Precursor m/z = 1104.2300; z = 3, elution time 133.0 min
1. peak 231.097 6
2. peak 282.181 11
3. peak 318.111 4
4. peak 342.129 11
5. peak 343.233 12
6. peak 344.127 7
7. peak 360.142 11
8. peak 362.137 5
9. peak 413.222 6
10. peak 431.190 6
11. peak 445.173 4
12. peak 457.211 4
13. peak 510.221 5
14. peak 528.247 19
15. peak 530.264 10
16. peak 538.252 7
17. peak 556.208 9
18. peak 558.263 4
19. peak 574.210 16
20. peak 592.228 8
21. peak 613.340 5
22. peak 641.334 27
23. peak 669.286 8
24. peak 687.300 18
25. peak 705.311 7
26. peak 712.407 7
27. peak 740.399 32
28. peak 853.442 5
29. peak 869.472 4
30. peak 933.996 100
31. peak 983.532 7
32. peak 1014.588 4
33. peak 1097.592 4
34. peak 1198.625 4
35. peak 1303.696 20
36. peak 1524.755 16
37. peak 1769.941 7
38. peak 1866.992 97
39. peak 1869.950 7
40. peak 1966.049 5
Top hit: ETEMTLPIAMDLVPPEDMALVKETELAPVK
Confidence: 90%
PTMs: none | Elemental formula: C146H244N32O48S3 | Calculated monoisotopic mass: 3309.6798 Da | Error: -3.5 ppm | Matched intensity: 79% | Backbone bonds with an ion: 11 of 29 | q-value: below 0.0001 | Precursor neutral mass: 3309.668 Da
Ions assigned:
1. peak 231.097 6 = b2
2. peak 282.181 11 = int(PIA)
3. peak 318.111 4 = int(AMD)
4. peak 342.129 11 = b3-18
5. peak 343.233 12 = y3
6. peak 344.127 7 = int(TEM-18)
7. peak 360.142 11 = b3
8. peak 362.137 5 = int(TEM)
9. peak 413.222 6 = int(PIAM)
10. peak 431.190 6 = none
11. peak 445.173 4 = none
12. peak 457.211 4 = none
13. peak 510.221 5 = none
14. peak 528.247 19 = int(PIAMD)
15. peak 530.264 10 = none
16. peak 538.252 7 = none
17. peak 556.208 9 = none
18. peak 558.263 4 = none
19. peak 574.210 16 = b5-18
20. peak 592.228 8 = b5
21. peak 613.340 5 = none
22. peak 641.334 27 = int(PIAMDL)
23. peak 669.286 8 = none
24. peak 687.300 18 = b6-18
25. peak 705.311 7 = b6
26. peak 712.407 7 = none
27. peak 740.399 32 = none
28. peak 853.442 5 = none
29. peak 869.472 4 = y8-17
30. peak 933.996 100 = y17^2+
31. peak 983.532 7 = y18^2+
32. peak 1014.588 4 = y9
33. peak 1097.592 4 = y20^2+
34. peak 1198.625 4 = y22^2+
35. peak 1303.696 20 = y24^2+
36. peak 1524.755 16 = b28-17^2+
37. peak 1769.941 7 = y16
38. peak 1866.992 97 = y17
39. peak 1869.950 7 = none
40. peak 1966.049 5 = y18

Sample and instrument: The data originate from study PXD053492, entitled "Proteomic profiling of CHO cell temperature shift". Sample: Cricetulus griseus. Proteolysis was carried out with trypsin. Note that the data were acquired on Orbitrap Eclipse with HCD fragmentation.